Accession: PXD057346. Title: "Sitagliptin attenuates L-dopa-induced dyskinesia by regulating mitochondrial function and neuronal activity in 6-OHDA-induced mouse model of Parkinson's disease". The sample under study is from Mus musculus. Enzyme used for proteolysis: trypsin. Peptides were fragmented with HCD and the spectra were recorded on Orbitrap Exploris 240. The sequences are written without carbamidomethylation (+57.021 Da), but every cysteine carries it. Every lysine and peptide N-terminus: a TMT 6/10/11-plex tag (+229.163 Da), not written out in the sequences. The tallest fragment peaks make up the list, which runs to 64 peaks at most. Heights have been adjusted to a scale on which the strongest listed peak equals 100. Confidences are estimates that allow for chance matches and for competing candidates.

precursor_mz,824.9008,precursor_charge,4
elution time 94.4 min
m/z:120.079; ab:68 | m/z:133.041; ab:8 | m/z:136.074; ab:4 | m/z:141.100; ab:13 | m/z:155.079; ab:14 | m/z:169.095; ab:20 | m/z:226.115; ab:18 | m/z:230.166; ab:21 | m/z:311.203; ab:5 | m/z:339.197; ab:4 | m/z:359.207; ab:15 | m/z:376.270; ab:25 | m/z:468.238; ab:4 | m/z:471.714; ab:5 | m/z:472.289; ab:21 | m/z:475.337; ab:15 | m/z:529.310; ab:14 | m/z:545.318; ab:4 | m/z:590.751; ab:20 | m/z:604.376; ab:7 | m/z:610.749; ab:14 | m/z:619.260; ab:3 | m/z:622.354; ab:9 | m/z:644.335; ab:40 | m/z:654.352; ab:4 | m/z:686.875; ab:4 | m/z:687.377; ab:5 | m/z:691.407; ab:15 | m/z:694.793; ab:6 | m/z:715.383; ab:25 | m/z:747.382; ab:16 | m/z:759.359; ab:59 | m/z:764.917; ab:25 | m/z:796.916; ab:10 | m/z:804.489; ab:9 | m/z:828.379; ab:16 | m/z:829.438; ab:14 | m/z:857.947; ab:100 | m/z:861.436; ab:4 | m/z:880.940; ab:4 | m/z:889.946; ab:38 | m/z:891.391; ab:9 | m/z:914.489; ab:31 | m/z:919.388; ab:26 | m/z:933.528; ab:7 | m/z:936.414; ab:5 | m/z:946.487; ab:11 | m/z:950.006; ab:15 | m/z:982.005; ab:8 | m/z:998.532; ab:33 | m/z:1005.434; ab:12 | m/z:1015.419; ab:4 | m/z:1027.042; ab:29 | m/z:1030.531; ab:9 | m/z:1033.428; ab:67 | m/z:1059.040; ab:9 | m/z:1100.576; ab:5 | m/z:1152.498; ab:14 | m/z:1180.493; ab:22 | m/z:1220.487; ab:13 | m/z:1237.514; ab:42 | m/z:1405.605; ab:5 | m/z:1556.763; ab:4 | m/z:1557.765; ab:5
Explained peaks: y1 +K = 376.27; y2 +V = 475.34; y3 +E = 604.38; y4 +S = 691.41; y5 +L = 804.49; y6 +E = 933.53; y7++ +R = 545.32; y9++ +AM(ox) = 654.35; y11++ +GE = 747.38; y12++ +V = 796.92; y13++ +E = 861.44; y14++ +G = 889.95; y15++ +L = 946.49; y16++ +A = 982.01; y17++ +P = 1030.53; y18++ +G = 1059.04; b1 +E = 359.21; b2 +L = 472.29; b3 +G = 529.31; b4 +D = 644.34; b5 +D = 759.36; b6 +C = 919.39; b7 +N = 1033.43; b8 +F = 1180.49; b9 +G = 1237.51; b11 +PA = 1405.61; y9-CH4SO++ = 622.35; y11-CH4SO++ = 715.38; y12-CH4SO++ = 764.92; y13-CH4SO++ = 829.44; y14-CH4SO++ = 857.95; y14-H2O++ = 880.94; y15-CH4SO++ = 914.49; y16-CH4SO++ = 950.01; y17-CH4SO++ = 998.53; y18-CH4SO++ = 1027.04; b7-H2O = 1015.42; b9-NH3 = 1220.49; a6 = 891.39; a7 = 1005.43; a8 = 1152.50; internal PA-CO = 141.10; internal GP = 155.08; internal PA = 169.10; internal GPA = 226.12; internal GPAL = 339.20; internal PALGE = 468.24; F immonium = 120.08; C(cam) immonium = 133.04; intact tag = 230.17
Proposed peptide: ELGDDCNFGPALGEVGEAM(ox)RELSEVK, 99%
Molecular formula: C134[13C]8H228N34[15N]2O49S2
Monoisotopic mass: 3295.6106 Da
Precursor mass error: -11.1 ppm
Explained intensity: 91%
Bonds covered: 23 of 25
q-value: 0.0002
Protein's organism: Mus musculus
Order taken from the database: G16-E17, A18-M19